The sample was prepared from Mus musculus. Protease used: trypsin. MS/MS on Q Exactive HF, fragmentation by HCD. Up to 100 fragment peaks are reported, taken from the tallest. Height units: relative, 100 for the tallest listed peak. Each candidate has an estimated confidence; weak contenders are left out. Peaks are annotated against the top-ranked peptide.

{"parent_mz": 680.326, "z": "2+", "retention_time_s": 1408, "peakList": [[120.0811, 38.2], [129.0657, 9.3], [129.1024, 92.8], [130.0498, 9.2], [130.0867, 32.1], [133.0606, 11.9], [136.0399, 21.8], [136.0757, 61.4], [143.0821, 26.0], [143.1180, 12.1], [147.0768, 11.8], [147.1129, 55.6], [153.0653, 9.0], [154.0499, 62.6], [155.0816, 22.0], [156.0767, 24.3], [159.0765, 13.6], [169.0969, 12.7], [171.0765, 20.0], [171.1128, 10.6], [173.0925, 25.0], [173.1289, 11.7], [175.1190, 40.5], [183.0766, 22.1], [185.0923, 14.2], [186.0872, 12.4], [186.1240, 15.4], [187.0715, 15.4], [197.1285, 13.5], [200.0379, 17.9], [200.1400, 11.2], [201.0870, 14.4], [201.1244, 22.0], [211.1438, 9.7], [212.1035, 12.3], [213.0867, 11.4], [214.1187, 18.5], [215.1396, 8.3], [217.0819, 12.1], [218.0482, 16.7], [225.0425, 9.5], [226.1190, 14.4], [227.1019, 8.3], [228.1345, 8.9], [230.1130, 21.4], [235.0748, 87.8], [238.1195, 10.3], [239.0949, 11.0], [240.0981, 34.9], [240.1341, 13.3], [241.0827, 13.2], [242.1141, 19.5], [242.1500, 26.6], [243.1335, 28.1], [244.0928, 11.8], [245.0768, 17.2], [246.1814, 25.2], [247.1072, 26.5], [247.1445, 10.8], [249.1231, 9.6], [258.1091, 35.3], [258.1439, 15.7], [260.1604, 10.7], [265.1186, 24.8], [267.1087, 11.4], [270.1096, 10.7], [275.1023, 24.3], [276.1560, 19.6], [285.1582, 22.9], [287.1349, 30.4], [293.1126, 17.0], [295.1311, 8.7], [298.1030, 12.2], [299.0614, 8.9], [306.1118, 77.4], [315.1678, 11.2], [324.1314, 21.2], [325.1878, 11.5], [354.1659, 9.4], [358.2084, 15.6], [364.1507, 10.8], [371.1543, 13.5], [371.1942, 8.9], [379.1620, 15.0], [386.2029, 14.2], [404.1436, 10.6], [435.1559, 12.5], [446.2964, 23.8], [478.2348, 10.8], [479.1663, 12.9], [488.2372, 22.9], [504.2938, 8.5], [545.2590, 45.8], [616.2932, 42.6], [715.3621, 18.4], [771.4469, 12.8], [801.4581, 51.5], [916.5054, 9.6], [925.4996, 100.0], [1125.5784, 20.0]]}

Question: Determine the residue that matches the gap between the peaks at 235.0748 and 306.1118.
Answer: A residue mass of 71.0371, that of alanine (A), matches the observed gap of 71.0370.

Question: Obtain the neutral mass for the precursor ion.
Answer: Applying (m/z − 1.00728) × 2 yields 1358.637 Da.

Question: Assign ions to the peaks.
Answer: 147.1129 y1 +K; 276.1560 y2 +E; 488.2372 y4 +PD; 545.2590 y5 +G; 616.2932 y6 +A; 715.3621 y7 +V; 925.4996 y9 +PL; 1125.5784 y11 +AE; 235.0748 b2 +SM[Oxidation]; 306.1118 b3 +A; 435.1559 b4 +E; 129.1024 y1-H2O; 130.0867 y1-NH3; 258.1439 y2-H2O; 171.0765 b2-CH4SO; 242.1141 b3-CH4SO; 371.1543 b4-CH4SO; 226.1190 int AGP; 228.1345 int VAG; 270.1096 int GPD; 325.1878 int VAGP

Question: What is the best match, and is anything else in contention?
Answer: SM[Oxidation]AEPLVAGPDEK (99%)

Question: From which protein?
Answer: Na(+)/H(+) exchange regulatory cofactor NHE-RF3 (Pdzk1, Q9JIL4), residues 473 to 485.